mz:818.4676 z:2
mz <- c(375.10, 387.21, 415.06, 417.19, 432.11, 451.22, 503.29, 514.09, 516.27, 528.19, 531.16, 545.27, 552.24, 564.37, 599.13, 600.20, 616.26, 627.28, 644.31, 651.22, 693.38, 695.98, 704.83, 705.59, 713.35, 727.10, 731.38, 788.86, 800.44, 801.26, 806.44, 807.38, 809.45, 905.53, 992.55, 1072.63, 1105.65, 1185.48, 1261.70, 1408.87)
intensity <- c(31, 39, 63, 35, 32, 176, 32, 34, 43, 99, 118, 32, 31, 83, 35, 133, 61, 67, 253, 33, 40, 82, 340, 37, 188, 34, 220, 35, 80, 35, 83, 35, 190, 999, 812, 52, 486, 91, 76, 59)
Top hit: VQFGVLSPDELK(+304.21) (prob. 0.99)
Modified residues: a TMTpro tag on K12 | Elemental formula: C69[13C]7H123N15[15N]2O22 | Monoisotopic mass: 1634.9204 Da | Precursor mass error: +0.1 ppm | Share of listed intensity explained: 86% | Backbone bonds with an ion: 9 of 11 | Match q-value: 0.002 | Source protein: DNA-directed RNA polymerase II subunit RPB1 (Polr2a, P08775) | Residues: 21-32 | Species: Mus musculus | Neutral mass: 1634.921 Da | Order not fixed by the main ion series: V1-Q2, P8-D9
Annotated peaks: 375.10 is b3, 415.06 is b4-NH3, 432.11 is b4, 451.22 is y1, 503.29 is a5, 514.09 is b5-NH3, 531.16 is b5, 564.37 is y2, 616.26 is a6, 627.28 is b6-NH3, 644.31 is b6, 693.38 is y3, 695.98 is y10-H2O(2+), 704.83 is y10(2+), 713.35 is b7-H2O, 731.38 is b7, 800.44 is a8, 809.45 is parent-H2O(2+), 905.53 is y5, 992.55 is y6, 1072.63 is b10, 1105.65 is y7, 1185.48 is b11, 1261.70 is y9, 1408.87 is y10

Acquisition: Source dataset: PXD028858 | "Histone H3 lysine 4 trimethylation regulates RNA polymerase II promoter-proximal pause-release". The biological source of the sample is Mus musculus. Conditions of this sample: strain: E14 embryonic stem cells, DPY30-mAID; material: cells; extract: immunoprecipitate; mixed conditions: vehicle (DMSO) 0 h and auxin 8 h; anti-RNA polymerase II and IgG control pull-downs. Digestion protease: trypsin. Mass spectrometer Orbitrap Fusion Lumos, fragmentation CID. MS2 resolution: low (0.5 m/z tolerance).